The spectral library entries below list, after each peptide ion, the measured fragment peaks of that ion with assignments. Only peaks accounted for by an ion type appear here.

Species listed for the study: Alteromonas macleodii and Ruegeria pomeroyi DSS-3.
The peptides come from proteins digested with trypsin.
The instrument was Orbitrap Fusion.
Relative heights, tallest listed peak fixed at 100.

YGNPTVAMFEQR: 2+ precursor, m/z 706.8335
-----
> {158.092, 5%} "y1-NH3"
> {171.113, 14%} "internal VA"
> {175.119, 27%} "y1"
> {181.097, 20%} "internal PT-H2O"
> {193.097, 7%} "a2"
> {199.108, 18%} "internal PT"
> {212.103, 5%} "internal NP"
> {221.092, 30%} "b2"
> {280.165, 12%} "internal PTV-H2O"
> {286.150, 8%} "y2-NH3"
> {298.176, 8%} "internal PTV"
> {303.177, 30%} "y2"
> {318.108, 4%} "b3-NH3"
> {335.135, 27%} "b3"
> {369.213, 7%} "internal PTVA"
> {432.221, 9%} "y3"
> {515.223, 5%} "b5-H2O"
> {516.210, 5%} "b5-NH3"
> {539.771, 14%} "y9^2+"
> {579.288, 25%} "y4"
> {781.365, 100%} "y6"
> {880.434, 51%} "y7"
> {981.482, 34%} "y8"
> {1060.520, 6%} "y9-H2O"
> {1061.516, 7%} "y9-NH3"
> {1078.534, 82%} "y9"
> {1249.600, 9%} "y11"
-----
Reliability: 99%

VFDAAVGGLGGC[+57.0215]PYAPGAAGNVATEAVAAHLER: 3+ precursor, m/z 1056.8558
-----
> {175.119, 15%} "y1"
> {219.149, 15%} "a2"
> {226.118, 10%} "internal APG"
> {233.128, 11%} "internal PY-CO"
> {242.150, 12%} "internal AAV"
> {258.109, 20%} "internal DAA"
> {261.124, 11%} "internal PY"
> {263.102, 7%} "internal FD"
> {297.155, 9%} "internal APGA"
> {304.162, 10%} "y2"
> {332.160, 14%} "internal PYA"
> {334.139, 18%} "internal FDA"
> {357.176, 25%} "internal DAAV"
> {362.171, 27%} "b3"
> {405.175, 23%} "internal FDAA"
> {415.201, 8%} "b4-H2O"
> {417.246, 9%} "y3"
> {433.209, 13%} "b4"
> {468.219, 10%} "internal PGAAGN"
> {476.253, 12%} "a5"
> {504.245, 43%} "b5"
> {554.304, 20%} "y4"
> {603.317, 9%} "b6"
> {625.343, 17%} "y5"
> {696.377, 31%} "y6"
> {795.443, 14%} "y7"
> {858.945, 8%} "y18-NH3^2+"
> {866.482, 18%} "y8"
> {867.451, 56%} "y18^2+"
> {902.969, 9%} "y19^2+"
> {995.521, 11%} "y9"
> {1033.027, 21%} "y21^2+"
> {1096.572, 23%} "y10"
> {1104.512, 8%} "b12"
> {1167.612, 49%} "y11"
> {1266.687, 13%} "y12"
> {1283.635, 13%} "y27^2+"
> {1437.743, 25%} "y14"
> {1508.779, 19%} "y15"
> {1636.836, 9%} "y17"
> {1716.881, 7%} "y18-NH3"
> {1733.891, 100%} "y18"
> {1804.940, 12%} "y19"
> {1805.935, 16%} "y19 13C"
> {2065.053, 11%} "y21"
-----
Reliability: 99%

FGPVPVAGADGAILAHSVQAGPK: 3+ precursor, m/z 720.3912
-----
> {155.081, 10%} "internal GP"
> {169.133, 100%} "internal PV-CO"
> {171.113, 4%} "internal VA"
> {185.128, 2%} "internal AI"
> {197.128, 26%} "internal PV"
> {205.097, 4%} "b2"
> {226.155, 12%} "y2-H2O"
> {228.134, 3%} "internal VQ"
> {244.093, 3%} "internal GAD"
> {244.165, 7%} "y2"
> {254.150, 9%} "internal GPV"
> {268.165, 11%} "internal PVA"
> {301.187, 8%} "y3"
> {302.150, 26%} "b3"
> {315.130, 5%} "internal AGAD"
> {325.187, 6%} "internal PVAG"
> {372.224, 7%} "y4"
> {373.223, 34%} "a4"
> {396.225, 5%} "internal PVAGA"
> {401.218, 6%} "b4"
> {412.225, 4%} "y8^2+"
> {500.283, 6%} "y5"
> {511.252, 12%} "internal PVAGAD"
> {599.351, 5%} "y6"
> {624.856, 5%} "y13^2+"
> {669.362, 3%} "y7-NH3"
> {682.376, 2%} "y14^2+"
> {686.382, 15%} "y7"
> {746.399, 9%} "y16^2+"
> {781.917, 22%} "y17^2+"
> {823.441, 23%} "y8"
> {831.453, 5%} "y18^2+"
> {879.979, 32%} "y19^2+"
> {894.478, 21%} "y9"
> {1007.563, 23%} "y10"
> {1120.647, 10%} "y11"
> {1248.706, 10%} "y13"
> {1363.731, 7%} "y14"
> {1434.765, 3%} "y15"
> {1491.791, 5%} "y16"
> {1562.833, 5%} "y17"
> {1563.832, 5%} "y17 13C"
-----
Reliability: 99%